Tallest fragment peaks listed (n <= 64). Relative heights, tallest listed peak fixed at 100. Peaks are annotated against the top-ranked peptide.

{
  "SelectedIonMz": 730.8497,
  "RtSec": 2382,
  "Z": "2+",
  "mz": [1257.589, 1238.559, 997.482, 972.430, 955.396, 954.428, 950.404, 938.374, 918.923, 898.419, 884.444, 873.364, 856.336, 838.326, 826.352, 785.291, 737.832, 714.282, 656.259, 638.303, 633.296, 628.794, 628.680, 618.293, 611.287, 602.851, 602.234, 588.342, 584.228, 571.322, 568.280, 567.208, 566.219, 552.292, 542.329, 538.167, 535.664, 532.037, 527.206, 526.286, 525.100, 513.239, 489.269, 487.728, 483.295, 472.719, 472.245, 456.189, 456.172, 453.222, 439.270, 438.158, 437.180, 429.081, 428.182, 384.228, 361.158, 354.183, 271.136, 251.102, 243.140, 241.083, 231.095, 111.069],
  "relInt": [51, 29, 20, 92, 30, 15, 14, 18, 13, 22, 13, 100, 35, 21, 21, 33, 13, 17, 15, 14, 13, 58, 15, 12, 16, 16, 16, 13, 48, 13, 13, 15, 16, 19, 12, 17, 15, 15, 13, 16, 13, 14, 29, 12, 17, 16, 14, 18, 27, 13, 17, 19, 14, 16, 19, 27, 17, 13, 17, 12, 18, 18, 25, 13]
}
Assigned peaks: 489.269 [y5], 588.342 [y6 +V], 602.234 [b5], 873.364 [b8 +EAA], 972.430 [b9 +V], 472.245 [y5-NH3], 241.083 [b2-H2O], 456.172 [b4-H2O], 584.228 [b5-H2O], 785.291 [b7-NH3], 856.336 [b8-NH3], 954.428 [b9-H2O], 955.396 [b9-NH3], 1238.559 [b12-H2O], 231.095 [a2], 384.228 [internal VLNG]
What it could be:
* EENTQEAAVLNGVS, probability 60%
* another sequence or form, probability 40%
Measured neutral mass: 1459.685 Da

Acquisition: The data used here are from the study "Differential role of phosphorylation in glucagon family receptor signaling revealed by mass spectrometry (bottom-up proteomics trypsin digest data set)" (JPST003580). Species sampled: Homo sapiens. Recorded for this sample: strain: FreeStyle 293-F; material: cells; treatment: biotinylated GCGR antagonist; dose: 1 µM; time: 10 min. Protease: trypsin.